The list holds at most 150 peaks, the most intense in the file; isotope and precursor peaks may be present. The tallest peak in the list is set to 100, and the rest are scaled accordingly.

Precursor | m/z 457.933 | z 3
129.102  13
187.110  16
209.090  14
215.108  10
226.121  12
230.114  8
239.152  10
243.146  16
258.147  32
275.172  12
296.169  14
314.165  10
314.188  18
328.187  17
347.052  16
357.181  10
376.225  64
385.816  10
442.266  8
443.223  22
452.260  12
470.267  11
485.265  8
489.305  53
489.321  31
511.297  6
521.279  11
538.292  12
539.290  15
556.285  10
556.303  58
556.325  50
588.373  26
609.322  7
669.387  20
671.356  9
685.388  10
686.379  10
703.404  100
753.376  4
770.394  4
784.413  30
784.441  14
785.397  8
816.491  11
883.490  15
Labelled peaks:
275.172: y2 +QK
376.225: y3 +T
489.305: y4 +L
588.373: y5 +V
703.404: y6 +D
816.491: y7 +I
243.146: b2 +NK
314.188: b3 +A
443.223: b4 +E
556.303: b5 +L
669.387: b6 +I
784.413: b7 +D
883.490: b8 +V
129.102: y1-H2O
258.147: y2-NH3
685.388: y6-H2O
686.379: y6-NH3
556.325: y10-H2O++
226.121: b2-NH3
296.169: b3-H2O
538.292: b5-H2O
539.290: b5-NH3
452.260: precursor-NH3+++
230.114: internal-TQ
328.187: internal-IDV
442.266: internal-KAEL
Leading candidate: NKAELIDVLTQK, very strong
Chemical formula: C60H106N16O20 | Calculated monoisotopic mass: 1370.7769 Da | Explained intensity: 75% | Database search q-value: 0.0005 | Observed mass: 1370.777 Da | Order taken from the database: N1-K2, Q11-K12

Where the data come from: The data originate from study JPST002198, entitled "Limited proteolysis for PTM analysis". Purified protein subjected to limited proteolysis with trypsin; peptides analysed by LC-MS/MS on a TripleTOF 5600. Digest: trypsin. The spectra were recorded on TripleTOF 5600.